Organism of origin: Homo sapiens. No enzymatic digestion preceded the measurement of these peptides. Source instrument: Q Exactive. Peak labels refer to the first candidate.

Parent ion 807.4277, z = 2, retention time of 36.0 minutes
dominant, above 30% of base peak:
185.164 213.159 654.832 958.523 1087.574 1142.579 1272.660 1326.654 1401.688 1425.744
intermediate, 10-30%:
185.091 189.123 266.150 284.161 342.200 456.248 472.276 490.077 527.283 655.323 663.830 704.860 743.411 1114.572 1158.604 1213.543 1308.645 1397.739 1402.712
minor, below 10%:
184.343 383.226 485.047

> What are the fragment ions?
{"b11": 1142.579, "y13": 1272.660, "b14": 1425.744, "y10": 958.523, "b2": 213.159, "y14": 1401.688, "a2": 185.164, "y11": 1087.574, "b13": 1326.654, "b13-18^2+": 654.832, "b13-18": 1308.645, "y12": 1158.604, "y2": 189.123, "b13-17^2+": 655.323, "y5": 472.276, "a14": 1397.739, "internal-PSV": 284.161, "b5": 527.283, "b3": 342.200, "internal-PSV-18": 266.150, "b14-17^2+": 704.860, "b13^2+": 663.830, "b4": 456.248, "internal-PS": 185.091, "internal-PSVV": 383.226}

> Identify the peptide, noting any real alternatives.
VLENAEGARTTPSVVA
Chance of being right: 99%